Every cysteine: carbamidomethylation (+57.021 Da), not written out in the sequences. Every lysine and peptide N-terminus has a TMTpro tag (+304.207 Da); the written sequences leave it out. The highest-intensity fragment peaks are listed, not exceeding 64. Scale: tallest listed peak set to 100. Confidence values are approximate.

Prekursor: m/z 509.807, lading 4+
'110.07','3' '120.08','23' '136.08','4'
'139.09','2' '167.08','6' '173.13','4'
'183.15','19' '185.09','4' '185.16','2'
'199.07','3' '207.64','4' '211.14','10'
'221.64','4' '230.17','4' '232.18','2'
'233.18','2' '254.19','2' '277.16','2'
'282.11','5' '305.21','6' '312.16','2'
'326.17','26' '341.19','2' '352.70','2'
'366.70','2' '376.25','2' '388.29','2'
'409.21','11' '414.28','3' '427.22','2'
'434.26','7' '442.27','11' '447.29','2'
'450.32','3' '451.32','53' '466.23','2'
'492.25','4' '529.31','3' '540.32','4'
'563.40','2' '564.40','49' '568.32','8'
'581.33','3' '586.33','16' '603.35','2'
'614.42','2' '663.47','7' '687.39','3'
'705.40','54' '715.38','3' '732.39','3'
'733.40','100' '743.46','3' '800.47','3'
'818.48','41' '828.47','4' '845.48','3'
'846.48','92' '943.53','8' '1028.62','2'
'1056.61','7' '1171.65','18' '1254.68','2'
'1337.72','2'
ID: HSGFIPLDTTVLK (0.99)
Modified residues: only the fixed ones
Elemental formula: C82[13C]14H156N18[15N]4O25
Share of listed intensity explained: 83%
Organism: Rattus norvegicus
Specificity: one end was not made by the enzyme
Annotated peaks: {"733.40": "b4", "846.48": "b5", "705.40": "a4", "451.32": "y1", "564.40": "y2", "818.48": "a5", "326.17": "int(PLD)", "120.08": "Imm-F", "183.15": "int(IP-CO)", "1171.65": "b8", "586.33": "b3", "442.27": "b1", "211.14": "int(IP)", "568.32": "b3-H2O", "943.53": "b6", "663.47": "y3", "1056.61": "b7", "305.21": "tag ion", "828.47": "b5-H2O", "221.64": "b1^2", "715.38": "b4-H2O", "529.31": "b2", "110.07": "Imm-H", "414.28": "a1", "427.22": "int(PLDT)", "1028.62": "a7", "1254.68": "b9-H2O"}

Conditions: The sample originates from Rattus norvegicus. Experimental condition: material: hippocampus; time: aged (70 weeks old at start); tmt mix: ethanol gavage and water gavage rats; fraction: 12. Protein cleavage by trypsin. MS/MS acquired on Q Exactive HF.